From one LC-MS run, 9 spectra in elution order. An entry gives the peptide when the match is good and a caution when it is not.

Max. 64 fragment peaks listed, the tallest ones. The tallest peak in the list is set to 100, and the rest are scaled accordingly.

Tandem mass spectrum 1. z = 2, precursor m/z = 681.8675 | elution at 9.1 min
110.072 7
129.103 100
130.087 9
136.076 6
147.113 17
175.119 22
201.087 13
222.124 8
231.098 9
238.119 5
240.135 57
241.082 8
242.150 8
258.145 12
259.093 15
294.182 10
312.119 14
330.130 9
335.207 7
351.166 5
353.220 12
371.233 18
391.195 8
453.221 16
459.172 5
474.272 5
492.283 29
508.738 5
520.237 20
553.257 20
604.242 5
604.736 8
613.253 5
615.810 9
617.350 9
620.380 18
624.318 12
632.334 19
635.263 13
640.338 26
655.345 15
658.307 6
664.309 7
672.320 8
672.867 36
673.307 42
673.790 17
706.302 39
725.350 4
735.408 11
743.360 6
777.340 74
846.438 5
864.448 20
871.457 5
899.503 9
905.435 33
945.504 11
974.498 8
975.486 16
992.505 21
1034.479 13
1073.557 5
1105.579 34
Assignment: EKLQEDKPTFK [high]
Annotated peaks:
y1+	147.113
y2+	294.182
y4+	492.283
y5+	620.380
y6+	735.408
y7+	864.448
y8+	992.505
y9+	1105.579
y10++	617.350
b2+	258.145
b3+	371.233
b6+	743.360
b7+	871.457
y1-H2O+	129.103
y1-NH3+	130.087
y4-H2O+	474.272
y7-H2O+	846.438
y8-H2O+	974.498
y8-NH3+	975.486
b2-H2O+	240.135
b3-H2O+	353.220
b6-H2O+	725.350
precursor-H2O++	672.867

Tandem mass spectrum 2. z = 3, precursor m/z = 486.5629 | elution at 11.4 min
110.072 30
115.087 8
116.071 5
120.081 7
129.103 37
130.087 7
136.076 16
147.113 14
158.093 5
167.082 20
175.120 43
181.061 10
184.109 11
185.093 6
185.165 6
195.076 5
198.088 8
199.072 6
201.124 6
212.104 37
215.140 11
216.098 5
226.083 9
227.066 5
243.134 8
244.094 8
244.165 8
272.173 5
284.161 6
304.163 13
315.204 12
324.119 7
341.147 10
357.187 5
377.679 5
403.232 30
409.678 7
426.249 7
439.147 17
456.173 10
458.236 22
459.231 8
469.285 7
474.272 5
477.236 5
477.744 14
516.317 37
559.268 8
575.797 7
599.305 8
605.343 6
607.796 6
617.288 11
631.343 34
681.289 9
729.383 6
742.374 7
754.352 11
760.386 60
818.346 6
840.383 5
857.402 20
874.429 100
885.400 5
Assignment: QDPSVLHTEEM[Oxidation]R [fairly high]
Annotated peaks:
y1+	175.120
y5+	681.289
y6+	818.346
y6++	409.678
y9++	559.268
y10++	607.796
b2+	244.094
b3+	341.147
y1-NH3+	158.093
y5-CH4SO+	617.288
y6-CH4SO+	754.352
y6-CH4SO++	377.679
y10-CH4SO++	575.797
b2-H2O+	226.083
b2-NH3+	227.066
b3-NH3+	324.119
a2+	216.098
Imm-H	110.072

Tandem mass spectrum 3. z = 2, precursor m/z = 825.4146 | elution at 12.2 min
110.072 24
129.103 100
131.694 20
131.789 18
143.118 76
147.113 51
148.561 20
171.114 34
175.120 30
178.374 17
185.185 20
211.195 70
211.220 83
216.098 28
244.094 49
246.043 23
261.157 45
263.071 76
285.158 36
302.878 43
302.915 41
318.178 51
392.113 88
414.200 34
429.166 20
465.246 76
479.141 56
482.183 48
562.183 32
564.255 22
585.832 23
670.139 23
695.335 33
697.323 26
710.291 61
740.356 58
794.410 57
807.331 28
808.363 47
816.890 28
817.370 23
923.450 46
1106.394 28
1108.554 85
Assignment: AVNEQGKEVTEFGNK [high]
Annotated peaks:
y1+	147.113
y2+	261.157
y3+	318.178
y4+	465.246
y6+	695.335
y7+	794.410
y8+	923.450
y10+	1108.554
y13++	740.356
b2+	171.114
b3+	285.158
b4+	414.200
y1-H2O+	129.103
a2+	143.118
precursor-NH3++	816.890

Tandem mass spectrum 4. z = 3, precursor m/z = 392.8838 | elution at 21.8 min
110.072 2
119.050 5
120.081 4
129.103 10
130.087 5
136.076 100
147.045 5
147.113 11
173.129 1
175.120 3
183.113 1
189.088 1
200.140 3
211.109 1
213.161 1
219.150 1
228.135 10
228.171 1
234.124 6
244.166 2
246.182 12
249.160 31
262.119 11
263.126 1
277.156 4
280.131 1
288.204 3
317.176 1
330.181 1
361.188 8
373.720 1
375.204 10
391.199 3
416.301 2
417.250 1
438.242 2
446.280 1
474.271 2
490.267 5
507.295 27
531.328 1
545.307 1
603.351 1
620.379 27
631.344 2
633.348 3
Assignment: [Acetyl]-EFVTALADLR [low]; or LM[Oxidation]KELEEIR [very low]
Annotated peaks for the first candidate:
y1+	175.120
y2+	288.204
y4+	474.271
Imm-F	120.081

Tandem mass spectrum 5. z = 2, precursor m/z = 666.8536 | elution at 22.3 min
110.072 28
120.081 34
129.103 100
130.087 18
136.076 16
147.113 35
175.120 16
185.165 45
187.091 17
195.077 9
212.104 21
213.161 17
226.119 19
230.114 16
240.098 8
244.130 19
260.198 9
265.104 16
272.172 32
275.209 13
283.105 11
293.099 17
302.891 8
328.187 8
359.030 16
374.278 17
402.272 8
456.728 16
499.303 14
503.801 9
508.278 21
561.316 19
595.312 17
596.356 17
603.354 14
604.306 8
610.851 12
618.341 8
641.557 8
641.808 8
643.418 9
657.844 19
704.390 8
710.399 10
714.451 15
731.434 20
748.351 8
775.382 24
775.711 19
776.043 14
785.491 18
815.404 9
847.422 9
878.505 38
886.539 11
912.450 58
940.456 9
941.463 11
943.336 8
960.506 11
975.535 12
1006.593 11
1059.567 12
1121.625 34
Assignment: QGNM[Oxidation]TAALQAALK [high]
Annotated peaks:
y1+	147.113
y2+	260.198
y4+	402.272
y6+	643.418
y7+	714.451
y8+	785.491
y9+	886.539
y1-H2O+	129.103
y1-NH3+	130.087
b3-NH3+	283.105
precursor-H2O++	657.844
Apparently also in the isolation window: LVDKFLEDVKK, 2+, precursor 667.39. Ions: b2+ 213.161, y2+ 275.209, b3+ 328.187, y3+ 374.278, b5+ 603.354, y6+ 731.434, y7+ 878.505, b8+ 960.506, y8+ 1006.593, y9+ 1121.625

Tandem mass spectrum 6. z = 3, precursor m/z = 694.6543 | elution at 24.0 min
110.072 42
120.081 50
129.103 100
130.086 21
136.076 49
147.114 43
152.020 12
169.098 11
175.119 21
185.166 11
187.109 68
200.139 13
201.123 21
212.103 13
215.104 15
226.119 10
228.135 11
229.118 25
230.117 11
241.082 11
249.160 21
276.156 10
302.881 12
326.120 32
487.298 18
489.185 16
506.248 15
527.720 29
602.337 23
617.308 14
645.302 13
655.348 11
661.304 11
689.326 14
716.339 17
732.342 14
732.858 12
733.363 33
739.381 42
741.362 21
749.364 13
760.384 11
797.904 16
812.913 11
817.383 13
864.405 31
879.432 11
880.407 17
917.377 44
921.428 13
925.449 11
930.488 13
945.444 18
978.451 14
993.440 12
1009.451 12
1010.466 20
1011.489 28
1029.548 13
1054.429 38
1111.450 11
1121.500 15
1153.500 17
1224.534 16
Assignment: EREMVATQQEMM[Oxidation]DAQLR [low]; or EREMVATQQEM[Oxidation]MDAQLR [low]
Annotated peaks for the first candidate:
y1+	175.119
y4+	487.298
y5+	602.337
y6+	749.364
y7+	880.407
y8+	1009.451
b5+	645.302
b6+	716.339
b7+	817.383
b8+	945.444
y6-NH3+	732.342
a5+	617.308

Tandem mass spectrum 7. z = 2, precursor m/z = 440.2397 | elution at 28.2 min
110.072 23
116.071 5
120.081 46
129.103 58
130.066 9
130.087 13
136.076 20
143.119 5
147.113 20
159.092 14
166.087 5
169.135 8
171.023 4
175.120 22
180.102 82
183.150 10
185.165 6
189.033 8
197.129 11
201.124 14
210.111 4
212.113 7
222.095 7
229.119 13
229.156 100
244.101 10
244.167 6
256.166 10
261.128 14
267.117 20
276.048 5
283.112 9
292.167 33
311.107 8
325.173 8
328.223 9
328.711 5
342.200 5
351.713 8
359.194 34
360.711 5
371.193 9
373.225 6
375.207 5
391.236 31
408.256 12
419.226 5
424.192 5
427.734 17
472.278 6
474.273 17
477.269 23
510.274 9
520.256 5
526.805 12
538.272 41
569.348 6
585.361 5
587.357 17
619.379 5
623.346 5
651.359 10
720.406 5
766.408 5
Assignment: MYLLPDK [fairly high]
Annotated peaks:
y1+	147.113
y3+	359.194
y4+	472.278
y5+	585.361
y1-H2O+	129.103
y1-NH3+	130.087
a2+	267.117
Imm-Y	136.076

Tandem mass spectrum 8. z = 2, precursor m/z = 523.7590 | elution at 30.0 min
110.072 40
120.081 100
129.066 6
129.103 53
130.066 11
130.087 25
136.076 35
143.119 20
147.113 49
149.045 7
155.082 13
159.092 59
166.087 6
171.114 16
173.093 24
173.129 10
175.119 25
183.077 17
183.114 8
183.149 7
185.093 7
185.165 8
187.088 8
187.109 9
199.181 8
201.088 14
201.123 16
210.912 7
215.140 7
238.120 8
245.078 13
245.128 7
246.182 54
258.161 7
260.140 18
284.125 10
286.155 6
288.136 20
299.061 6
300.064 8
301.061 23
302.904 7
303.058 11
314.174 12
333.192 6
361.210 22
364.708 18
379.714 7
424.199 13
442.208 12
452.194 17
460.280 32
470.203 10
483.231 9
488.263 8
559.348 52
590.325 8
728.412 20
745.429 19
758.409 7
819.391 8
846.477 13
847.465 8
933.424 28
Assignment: IGGDQGWWK [high]
Annotated peaks:
y1+	147.113
y2+	333.192
y8+	933.424
b2+	171.114
y1-H2O+	129.103
y1-NH3+	130.087
a2+	143.119
Imm-W	159.092
Apparently also in the isolation window: EATWVVDVK, 2+, precursor 523.78. Ions: b2+ 201.088, y2+ 246.182, y3+ 361.210, y4+ 460.280, y5+ 559.348, y6+ 745.429, y7+ 846.477

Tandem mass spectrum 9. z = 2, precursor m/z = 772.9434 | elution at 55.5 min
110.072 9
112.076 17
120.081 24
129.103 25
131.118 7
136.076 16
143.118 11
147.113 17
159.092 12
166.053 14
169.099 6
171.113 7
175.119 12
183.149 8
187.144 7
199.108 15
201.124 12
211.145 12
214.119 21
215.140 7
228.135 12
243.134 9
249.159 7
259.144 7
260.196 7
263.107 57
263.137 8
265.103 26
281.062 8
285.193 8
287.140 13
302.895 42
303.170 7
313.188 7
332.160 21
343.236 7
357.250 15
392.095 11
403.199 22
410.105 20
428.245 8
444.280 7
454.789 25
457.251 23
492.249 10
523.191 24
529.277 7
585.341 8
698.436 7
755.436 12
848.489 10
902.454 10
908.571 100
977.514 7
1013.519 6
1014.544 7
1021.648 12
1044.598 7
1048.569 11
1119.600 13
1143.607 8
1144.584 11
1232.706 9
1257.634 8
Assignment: AAAVLAAESMVVTLAK [fairly high]
Annotated peaks:
y1+	147.113
y8+	848.489
y10+	1048.569
y11+	1119.600
y12+	1232.706
b3+	214.119
b4+	313.188
b11+	1014.544
y1-H2O+	129.103
y2-NH3+	201.124
a4+	285.193

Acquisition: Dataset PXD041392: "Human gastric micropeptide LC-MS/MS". The sample was taken from Homo sapiens. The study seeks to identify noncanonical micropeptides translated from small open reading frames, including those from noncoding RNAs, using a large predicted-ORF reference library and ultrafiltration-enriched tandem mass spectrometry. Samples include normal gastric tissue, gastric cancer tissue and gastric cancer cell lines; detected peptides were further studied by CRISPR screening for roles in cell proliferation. Protease used: trypsin. Data were collected with HCD fragmentation on Orbitrap Fusion Lumos.